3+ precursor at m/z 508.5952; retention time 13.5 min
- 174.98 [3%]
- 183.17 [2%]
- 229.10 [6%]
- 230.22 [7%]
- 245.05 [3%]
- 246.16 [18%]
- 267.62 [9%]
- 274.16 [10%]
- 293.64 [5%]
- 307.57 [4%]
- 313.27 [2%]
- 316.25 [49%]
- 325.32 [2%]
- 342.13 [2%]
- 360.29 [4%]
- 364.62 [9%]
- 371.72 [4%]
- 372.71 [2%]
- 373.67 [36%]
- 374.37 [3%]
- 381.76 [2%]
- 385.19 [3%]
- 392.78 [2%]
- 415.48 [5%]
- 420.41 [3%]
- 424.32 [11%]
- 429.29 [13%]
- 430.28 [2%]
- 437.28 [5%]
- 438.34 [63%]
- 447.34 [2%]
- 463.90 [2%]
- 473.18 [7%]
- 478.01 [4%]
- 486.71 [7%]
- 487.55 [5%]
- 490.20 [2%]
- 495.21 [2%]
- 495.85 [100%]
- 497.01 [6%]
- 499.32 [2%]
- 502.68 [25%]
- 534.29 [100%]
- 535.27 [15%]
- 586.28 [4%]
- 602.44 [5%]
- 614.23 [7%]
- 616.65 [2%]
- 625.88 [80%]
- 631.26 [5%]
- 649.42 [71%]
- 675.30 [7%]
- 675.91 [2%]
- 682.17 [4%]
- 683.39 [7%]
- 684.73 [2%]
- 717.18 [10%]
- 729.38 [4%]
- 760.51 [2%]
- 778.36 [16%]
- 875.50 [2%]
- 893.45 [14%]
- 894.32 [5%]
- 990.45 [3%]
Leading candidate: C(cam)LK(tmt)DEDPYVR 99%
Monoisotopic mass: 1522.7653 Da; Precursor mass error: -1.0 ppm; Explained intensity: 79%; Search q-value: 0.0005; Order not shown by the fragments: C1-K3, Y8-V9
What each peak is:
* 534.29 = y(4)
* 495.85 = b(6)^2+
* 625.88 = y(8)^2+ or b(8)^2+
* 649.42 = y(5)
* 438.34 = b(5)^2+
* 316.25 = b(3)^2+
* 373.67 = b(4)^2+
* 502.68 = p-H2O^3+
* 246.16 = a(2)
* 778.36 = y(6)
* 535.27 = y(4) M+1
* 893.45 = y(7)
* 429.29 = b(5)-H2O^2+
* 274.16 = y(2) or b(2)
* 267.62 = y(4)^2+
* 675.30 = b(9)^2+
* 894.32 = y(7) M+1
* 437.28 = y(3)
* 729.38 = b(4)-NH3
* 990.45 = b(6)
* 875.50 = b(5)
* 447.34 = y(7)^2+
* 325.32 = y(5)^2+

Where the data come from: Species in the dataset: Homo sapiens and Mus musculus. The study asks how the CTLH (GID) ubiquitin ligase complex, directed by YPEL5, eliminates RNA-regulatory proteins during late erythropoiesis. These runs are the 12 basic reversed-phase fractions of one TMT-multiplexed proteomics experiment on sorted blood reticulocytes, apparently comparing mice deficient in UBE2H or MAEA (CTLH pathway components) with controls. Conditions of this sample: material: sorted blood reticulocytes; method: TMT multiplexed, SPS-MS3 with FAIMS; fraction: BPRP fraction 05. For digestion, trypsin was used. The method of fragmentation was CID. Expect fragment mass errors of up to 0.5 m/z.